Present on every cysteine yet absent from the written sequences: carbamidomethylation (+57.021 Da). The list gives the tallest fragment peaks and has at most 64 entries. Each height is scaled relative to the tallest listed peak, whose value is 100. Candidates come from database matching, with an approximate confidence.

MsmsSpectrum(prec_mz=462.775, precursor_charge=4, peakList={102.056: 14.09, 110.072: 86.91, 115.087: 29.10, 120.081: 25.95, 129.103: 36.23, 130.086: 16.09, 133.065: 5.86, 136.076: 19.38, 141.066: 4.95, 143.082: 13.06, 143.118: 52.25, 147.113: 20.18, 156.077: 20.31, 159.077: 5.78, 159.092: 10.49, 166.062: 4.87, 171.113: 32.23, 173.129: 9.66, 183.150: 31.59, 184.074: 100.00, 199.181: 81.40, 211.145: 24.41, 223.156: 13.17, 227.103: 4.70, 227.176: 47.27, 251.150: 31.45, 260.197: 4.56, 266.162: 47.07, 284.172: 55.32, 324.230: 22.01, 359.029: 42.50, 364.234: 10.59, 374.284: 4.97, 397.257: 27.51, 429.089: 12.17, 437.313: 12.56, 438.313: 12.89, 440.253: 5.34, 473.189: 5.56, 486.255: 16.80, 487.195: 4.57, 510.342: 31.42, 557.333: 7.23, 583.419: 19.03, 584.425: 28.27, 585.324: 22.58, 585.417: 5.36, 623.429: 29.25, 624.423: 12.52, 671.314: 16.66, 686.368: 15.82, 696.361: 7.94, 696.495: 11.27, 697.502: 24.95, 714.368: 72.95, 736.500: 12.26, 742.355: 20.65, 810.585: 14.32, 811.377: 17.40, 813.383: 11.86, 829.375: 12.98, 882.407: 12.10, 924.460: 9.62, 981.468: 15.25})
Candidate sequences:
1) VAADFSHLASILILLHK (confidence 0.90)
Calculated monoisotopic mass: 1847.0669 Da
Share of listed intensity explained: 33%
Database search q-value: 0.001
Protein: ER lumen protein-retaining receptor (NCU06771, Q1K8Z8)
Species: Neurospora crassa
Neutral mass: 1847.071 Da
Marked peaks:
110.072 → H immonium
120.081 → F immonium
129.103 → y1-H2O
130.086 → y1-NH3
143.118 → a2
147.113 → y1
171.113 → b2
266.162 → y2-H2O
284.172 → y2
364.234 → int LLH
397.257 → y3
487.195 → int DFSH
510.342 → y4
623.429 → y5

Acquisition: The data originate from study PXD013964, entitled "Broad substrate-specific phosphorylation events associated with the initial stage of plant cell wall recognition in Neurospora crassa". The sample was prepared from Neurospora crassa. Sample conditions: strain: FGSC 2489; genotype: wild type; medium: Vogel's salts, pre-grown on 2% sucrose; treatment: D-xylose; dose: 2 mM; time: 2 minute. The digest was prepared with trypsin. Acquisition was done on Q Exactive.